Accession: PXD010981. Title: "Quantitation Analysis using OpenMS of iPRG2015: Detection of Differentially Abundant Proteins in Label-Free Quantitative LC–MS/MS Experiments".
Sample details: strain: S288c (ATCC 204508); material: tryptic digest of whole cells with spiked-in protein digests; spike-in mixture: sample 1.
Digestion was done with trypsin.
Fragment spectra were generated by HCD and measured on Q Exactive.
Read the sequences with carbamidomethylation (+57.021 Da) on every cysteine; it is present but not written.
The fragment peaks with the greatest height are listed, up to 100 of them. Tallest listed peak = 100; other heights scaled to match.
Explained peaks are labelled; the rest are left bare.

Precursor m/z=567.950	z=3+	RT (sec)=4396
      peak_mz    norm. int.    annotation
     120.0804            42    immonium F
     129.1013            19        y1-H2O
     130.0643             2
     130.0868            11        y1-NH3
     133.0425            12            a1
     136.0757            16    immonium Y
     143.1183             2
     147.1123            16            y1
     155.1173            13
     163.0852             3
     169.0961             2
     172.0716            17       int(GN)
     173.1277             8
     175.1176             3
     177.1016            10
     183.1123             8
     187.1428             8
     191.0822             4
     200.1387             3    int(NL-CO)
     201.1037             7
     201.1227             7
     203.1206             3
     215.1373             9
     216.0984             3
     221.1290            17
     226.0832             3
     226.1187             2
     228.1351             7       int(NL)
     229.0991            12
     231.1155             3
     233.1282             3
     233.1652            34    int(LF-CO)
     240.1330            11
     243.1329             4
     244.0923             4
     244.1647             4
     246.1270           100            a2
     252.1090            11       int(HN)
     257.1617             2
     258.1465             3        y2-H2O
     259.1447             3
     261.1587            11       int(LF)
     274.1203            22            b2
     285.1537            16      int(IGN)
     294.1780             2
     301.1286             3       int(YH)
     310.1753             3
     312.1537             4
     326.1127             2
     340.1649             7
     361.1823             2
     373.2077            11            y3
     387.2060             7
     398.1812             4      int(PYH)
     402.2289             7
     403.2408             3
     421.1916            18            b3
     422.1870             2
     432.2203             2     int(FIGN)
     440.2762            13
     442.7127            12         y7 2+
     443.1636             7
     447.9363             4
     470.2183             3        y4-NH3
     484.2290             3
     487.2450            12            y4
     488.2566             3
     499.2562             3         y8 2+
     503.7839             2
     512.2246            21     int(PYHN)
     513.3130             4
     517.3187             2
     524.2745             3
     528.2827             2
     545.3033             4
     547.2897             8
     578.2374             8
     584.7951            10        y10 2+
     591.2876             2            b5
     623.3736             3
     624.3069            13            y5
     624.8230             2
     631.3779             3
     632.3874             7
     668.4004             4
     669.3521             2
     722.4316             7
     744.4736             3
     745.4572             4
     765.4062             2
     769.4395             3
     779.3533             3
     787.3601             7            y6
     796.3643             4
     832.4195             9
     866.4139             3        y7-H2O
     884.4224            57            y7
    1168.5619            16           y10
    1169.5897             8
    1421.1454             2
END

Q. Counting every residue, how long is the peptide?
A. Residue count: 14.

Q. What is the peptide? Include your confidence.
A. CLFIGNLPYHNPEK
Estimated probability: 0.99
Competing matches: n/a

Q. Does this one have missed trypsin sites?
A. The peptide contains none.